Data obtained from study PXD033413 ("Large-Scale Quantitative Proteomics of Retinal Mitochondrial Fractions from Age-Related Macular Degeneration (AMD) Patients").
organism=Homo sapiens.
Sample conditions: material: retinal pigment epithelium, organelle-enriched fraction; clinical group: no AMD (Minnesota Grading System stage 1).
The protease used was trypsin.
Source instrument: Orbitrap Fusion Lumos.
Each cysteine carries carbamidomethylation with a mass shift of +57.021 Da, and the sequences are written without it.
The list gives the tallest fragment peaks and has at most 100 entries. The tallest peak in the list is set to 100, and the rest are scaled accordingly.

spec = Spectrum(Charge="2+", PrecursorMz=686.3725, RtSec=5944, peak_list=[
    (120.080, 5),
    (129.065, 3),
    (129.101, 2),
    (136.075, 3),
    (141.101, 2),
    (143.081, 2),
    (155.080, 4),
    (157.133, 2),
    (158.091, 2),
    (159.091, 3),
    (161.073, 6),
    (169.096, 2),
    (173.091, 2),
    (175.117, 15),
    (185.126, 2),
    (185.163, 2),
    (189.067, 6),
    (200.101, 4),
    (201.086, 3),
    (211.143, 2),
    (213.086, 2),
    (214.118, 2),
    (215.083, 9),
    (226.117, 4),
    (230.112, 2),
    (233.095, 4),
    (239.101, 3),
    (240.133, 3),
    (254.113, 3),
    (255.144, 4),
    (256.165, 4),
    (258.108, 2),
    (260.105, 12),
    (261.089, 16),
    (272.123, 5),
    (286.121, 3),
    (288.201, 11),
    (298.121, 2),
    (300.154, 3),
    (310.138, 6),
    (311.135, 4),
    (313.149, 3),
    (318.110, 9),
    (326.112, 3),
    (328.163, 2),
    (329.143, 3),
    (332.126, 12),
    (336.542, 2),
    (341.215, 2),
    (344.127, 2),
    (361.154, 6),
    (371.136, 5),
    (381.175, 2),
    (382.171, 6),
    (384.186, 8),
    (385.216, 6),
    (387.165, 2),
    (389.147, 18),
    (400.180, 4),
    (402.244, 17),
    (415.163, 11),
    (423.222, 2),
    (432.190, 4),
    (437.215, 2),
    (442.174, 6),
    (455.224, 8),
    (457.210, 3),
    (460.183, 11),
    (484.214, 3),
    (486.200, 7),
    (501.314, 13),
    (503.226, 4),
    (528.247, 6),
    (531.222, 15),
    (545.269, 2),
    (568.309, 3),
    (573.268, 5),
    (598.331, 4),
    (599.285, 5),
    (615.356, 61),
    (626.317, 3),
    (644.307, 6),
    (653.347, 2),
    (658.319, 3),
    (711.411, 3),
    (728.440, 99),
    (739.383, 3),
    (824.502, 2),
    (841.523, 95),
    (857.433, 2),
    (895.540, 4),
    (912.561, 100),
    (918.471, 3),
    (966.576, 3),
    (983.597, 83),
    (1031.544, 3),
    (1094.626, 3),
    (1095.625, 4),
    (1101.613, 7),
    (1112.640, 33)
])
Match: AGMEAALLNVNLR, 99%
Modified residues: none
Calculated monoisotopic mass: 1370.7340 Da
Mass error: -2.6 ppm
Bonds covered: 11 of 12
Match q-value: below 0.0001
Source protein: Long-chain fatty acid transport protein 1 (SLC27A1, Q6PCB7)
Protein positions: 151-163
Protein's organism: Homo sapiens
Observed mass: 1370.730 Da
Order taken from the database: A1-G2
Fragment matches:
- b2, 129.07
- int(AA), 143.08
- int(AL-CO), 157.13
- y1-NH3, 158.09
- int(GM-CO), 161.07
- int(EA-CO), 173.09
- y1, 175.12
- int(AL), 185.13
- int(GM), 189.07
- int(EA), 201.09
- int(NV), 214.12
- int(ME-CO), 233.10
- int(EAA-H2O), 254.11
- int(AAL), 256.17
- b3, 260.11
- int(ME), 261.09
- int(EAA), 272.12
- y2, 288.20
- int(GME), 318.11
- int(NVN), 328.16
- int(MEA), 332.13
- int(LLN), 341.22
- a4, 361.15
- b4-H2O, 371.14
- y3-NH3, 385.22
- b4, 389.15
- y3, 402.24
- a5, 432.19
- b5-H2O, 442.17
- b5, 460.18
- y4, 501.31
- a6, 503.23
- b6, 531.22
- y5-NH3, 598.33
- y5, 615.36
- b7, 644.31
- y6-NH3, 711.41
- y6, 728.44
- b8-H2O, 739.38
- y7-NH3, 824.50
- y7, 841.52
- y8-NH3, 895.54
- y8, 912.56
- y9-NH3, 966.58
- y9, 983.60
- y10-H2O, 1094.63
- y10-H2O isotope, 1095.63
- y10, 1112.64